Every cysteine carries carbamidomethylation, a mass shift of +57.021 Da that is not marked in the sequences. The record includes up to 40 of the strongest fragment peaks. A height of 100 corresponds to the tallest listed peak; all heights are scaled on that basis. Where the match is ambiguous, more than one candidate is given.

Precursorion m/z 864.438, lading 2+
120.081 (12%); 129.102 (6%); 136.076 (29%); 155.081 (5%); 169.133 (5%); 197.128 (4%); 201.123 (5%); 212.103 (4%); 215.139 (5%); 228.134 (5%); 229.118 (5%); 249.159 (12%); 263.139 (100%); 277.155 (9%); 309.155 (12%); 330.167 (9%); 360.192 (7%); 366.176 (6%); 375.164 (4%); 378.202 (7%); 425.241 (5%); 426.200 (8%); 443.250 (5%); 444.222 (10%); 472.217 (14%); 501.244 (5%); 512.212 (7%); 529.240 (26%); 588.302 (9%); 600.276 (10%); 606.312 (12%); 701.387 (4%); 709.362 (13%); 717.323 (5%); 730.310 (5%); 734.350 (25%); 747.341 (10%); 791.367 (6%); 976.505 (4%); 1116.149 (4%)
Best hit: YLTLDIFAGPPNYPF, probability 0.99
Modified residues: none | Elemental formula: C86H118N16O22 | Explained intensity: 75% | Neutral mass: 1726.861 Da | Residues whose order the peaks leave open: Y1-L2, L4-D5, I6-A8, P10-N12, P14-F15
Fragment matches:
ion	m/z
imm F	120.081
imm Y	136.076
internal GP	155.081
internal LT-H2O	197.128
internal LD-CO	201.123
internal PN	212.103
internal LT	215.139
internal LD	229.118
a2	249.159
y2	263.139
b2	277.155
internal PPN	309.155
internal TLD	330.167
b3-H2O	360.192
internal GPPN	366.176
internal PNY	375.164
b3	378.202
y3	426.200
internal LTLD	443.250
internal PPNY	472.217
b5-H2O	588.302
b5	606.312
b6-H2O	701.387
y6-NH3	717.323
y6	734.350
y7	791.367
b9-H2O	976.505

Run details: The origin of the sample is Homo sapiens. Sample conditions: material: lung tissue; clinical group: adjacent non-malignant lung tissue; method: nanoLC-MS/MS, Q Exactive Plus, data-dependent, label-free. Acquired with HCD fragmentation.